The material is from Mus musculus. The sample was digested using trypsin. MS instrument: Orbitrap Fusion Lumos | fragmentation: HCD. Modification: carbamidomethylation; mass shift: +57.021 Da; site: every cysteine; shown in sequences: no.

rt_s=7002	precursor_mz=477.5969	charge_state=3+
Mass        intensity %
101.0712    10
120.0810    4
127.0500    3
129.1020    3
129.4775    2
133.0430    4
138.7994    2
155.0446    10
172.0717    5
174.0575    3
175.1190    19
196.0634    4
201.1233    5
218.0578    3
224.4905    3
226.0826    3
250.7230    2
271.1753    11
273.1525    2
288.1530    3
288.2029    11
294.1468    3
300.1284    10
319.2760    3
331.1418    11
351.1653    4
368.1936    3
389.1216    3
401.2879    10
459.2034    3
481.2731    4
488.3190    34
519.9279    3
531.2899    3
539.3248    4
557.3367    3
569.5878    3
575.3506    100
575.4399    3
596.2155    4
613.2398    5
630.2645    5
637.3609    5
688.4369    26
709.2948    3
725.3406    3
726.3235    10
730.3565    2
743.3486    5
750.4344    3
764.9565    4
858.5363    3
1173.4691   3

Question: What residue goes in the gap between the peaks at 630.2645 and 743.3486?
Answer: Observed 113.0841, residue mass 113.0841, matched to leucine or isoleucine (L/I).

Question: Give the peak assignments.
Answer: y1 (175.1190), y2 (288.2029), y3 (401.2879), y4 (488.3190), y5 (575.3506), y6 (688.4369), y8 (858.5363), b2 (172.0717), b3 (300.1284), b6 (630.2645), b7 (743.3486), y2-17 (271.1753), y5-18 (557.3367), b2-17 (155.0446), b6-17 (613.2398), b7-18 (725.3406), b7-17 (726.3235), int. IS (201.1233), int. CG (218.0578), int. ISS (288.1530), int. LCG (331.1418), int. QLCG (459.2034), Imm-Q (101.0712), Imm-C(cam) (133.0430)

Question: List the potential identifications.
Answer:
#1 GNQLCGLISSIIR, 99%

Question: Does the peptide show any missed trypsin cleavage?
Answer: No, none.

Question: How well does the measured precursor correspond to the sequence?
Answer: The calculated value is m/z 477.5977, and the resulting error is -1.6 ppm.